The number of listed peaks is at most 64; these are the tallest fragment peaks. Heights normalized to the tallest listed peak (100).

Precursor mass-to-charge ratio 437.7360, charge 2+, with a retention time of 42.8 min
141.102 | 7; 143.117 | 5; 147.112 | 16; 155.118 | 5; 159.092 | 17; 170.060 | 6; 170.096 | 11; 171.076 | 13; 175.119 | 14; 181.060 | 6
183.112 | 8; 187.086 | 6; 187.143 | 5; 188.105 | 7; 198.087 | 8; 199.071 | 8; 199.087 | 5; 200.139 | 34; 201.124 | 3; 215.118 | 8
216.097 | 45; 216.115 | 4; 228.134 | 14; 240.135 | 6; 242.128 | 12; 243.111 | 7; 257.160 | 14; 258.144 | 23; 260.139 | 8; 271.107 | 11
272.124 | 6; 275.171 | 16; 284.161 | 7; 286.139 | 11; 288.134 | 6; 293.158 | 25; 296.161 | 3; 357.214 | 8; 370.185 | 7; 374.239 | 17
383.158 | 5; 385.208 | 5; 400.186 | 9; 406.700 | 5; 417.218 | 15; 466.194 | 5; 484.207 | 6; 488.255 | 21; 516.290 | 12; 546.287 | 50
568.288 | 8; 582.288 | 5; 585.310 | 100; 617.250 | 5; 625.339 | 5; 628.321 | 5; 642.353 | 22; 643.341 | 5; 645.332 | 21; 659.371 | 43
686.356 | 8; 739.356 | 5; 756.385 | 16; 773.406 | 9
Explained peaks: 147.112 -> y1+ +K, 275.171 -> y2+ +Q, 374.239 -> y3+ +V, 546.287 -> y5+ +GD, 659.371 -> y6+ +L, 773.406 -> y7+ +N, 216.097 -> b2+ +TN, 257.160 -> y2-H2O+, 258.144 -> y2-NH3+, 357.214 -> y3-NH3+, 756.385 -> y7-NH3+, 198.087 -> b2-H2O+, 199.071 -> b2-NH3+, 484.207 -> b5-NH3+, 582.288 -> b6-H2O+, 188.105 -> a2+, 272.124 -> int. GDV, 286.139 -> int. LGD, 385.208 -> int. LGDV
What it could be:
#1 TNLGDVQK [99%]
Chemical formula: C36H63N11O14; Theoretical neutral mass: 873.4556 Da; Bond coverage: 6 of 7
Further peaks fit a co-eluting peptide: WTPANQR/2 at m/z 436.72, with 175.119 -> y1+, 288.134 -> b2+, 417.218 -> y3+, 488.255 -> y4+, 585.310 -> y5+, 686.356 -> y6+

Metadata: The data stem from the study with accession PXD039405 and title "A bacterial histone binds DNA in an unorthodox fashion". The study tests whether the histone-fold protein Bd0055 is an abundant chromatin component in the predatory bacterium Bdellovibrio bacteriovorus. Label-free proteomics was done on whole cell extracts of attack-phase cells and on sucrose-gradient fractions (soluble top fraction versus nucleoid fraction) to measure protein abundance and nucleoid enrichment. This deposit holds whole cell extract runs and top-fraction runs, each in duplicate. Recorded for this sample: organism: Bdellovibrio bacteriovorus; material: cells; extract: whole cell extract; method: Q Exactive, HCD, 120 min gradient. Protease for the digest: trypsin. MS/MS fragmentation: HCD.